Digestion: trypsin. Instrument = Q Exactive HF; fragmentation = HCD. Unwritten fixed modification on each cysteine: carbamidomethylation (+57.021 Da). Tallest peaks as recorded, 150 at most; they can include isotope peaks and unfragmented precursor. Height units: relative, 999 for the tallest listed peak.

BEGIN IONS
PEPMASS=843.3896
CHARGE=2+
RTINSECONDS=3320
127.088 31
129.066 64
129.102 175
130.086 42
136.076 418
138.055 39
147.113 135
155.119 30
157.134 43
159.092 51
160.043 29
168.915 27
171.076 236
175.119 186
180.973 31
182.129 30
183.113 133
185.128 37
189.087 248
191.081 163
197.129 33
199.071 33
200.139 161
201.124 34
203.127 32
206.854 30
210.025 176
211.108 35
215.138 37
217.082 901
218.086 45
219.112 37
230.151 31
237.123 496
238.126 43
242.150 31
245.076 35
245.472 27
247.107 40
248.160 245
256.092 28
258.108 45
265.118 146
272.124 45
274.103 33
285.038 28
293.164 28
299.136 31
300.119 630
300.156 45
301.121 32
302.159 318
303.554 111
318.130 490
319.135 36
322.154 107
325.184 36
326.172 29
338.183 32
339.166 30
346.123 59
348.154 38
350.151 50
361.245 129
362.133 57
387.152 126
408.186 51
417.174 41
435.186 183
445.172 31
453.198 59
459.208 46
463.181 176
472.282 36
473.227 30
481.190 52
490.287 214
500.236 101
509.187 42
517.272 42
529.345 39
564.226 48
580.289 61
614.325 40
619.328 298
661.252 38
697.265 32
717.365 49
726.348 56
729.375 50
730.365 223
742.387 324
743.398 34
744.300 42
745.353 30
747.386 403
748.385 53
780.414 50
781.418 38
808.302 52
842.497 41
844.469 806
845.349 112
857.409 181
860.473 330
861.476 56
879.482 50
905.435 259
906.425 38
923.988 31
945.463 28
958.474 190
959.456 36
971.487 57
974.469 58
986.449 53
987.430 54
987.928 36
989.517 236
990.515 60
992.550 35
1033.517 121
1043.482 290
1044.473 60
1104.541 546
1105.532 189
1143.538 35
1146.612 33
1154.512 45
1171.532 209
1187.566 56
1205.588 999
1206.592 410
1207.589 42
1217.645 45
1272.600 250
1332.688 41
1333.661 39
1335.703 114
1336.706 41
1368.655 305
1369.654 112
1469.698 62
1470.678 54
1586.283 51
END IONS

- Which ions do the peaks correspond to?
  147.113  y1
248.160  y2
361.245  y3
490.287  y4
619.328  y5
747.386  y6
860.473  y7
989.517  y8
1104.541  y9
1205.588  y10
1368.655  y11
1469.698  y12
217.082  b2
318.130  b3
481.190  b4
697.265  b6
129.102  y1-H2O
130.086  y1-NH3
230.151  y2-H2O
472.282  y4-H2O
729.375  y6-H2O
730.365  y6-NH3
726.348  y12-H2O²⁺
199.071  b2-H2O
300.119  b3-H2O
463.181  b4-H2O
564.226  b5-H2O
808.302  b7-H2O
189.087  a2
453.198  a4
197.129  int. IT-H2O
215.138  int. IT
237.123  int. TY-CO
242.150  int. IQ
245.076  int. DE
247.107  int. TY-H2O
258.108  int. QE
265.118  int. TY
346.123  int. TDE
387.152  int. QEE
459.208  int. TDEI
473.227  int. EEIT
500.236  int. EIQE
509.187  int. YTDE
136.076  immonium Y
218.086  b2 isotope
238.126  int. TY-CO isotope
301.121  b3-H2O isotope
319.135  b3 isotope
748.385  y6 isotope
861.476  y7 isotope
990.515  y8 isotope
1206.592  y10 isotope
1207.589  y10 2nd isotope
1369.654  y11 isotope

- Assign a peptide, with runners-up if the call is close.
    TDTYTDEIQEEITK	99%

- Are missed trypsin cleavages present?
  Zero missed sites.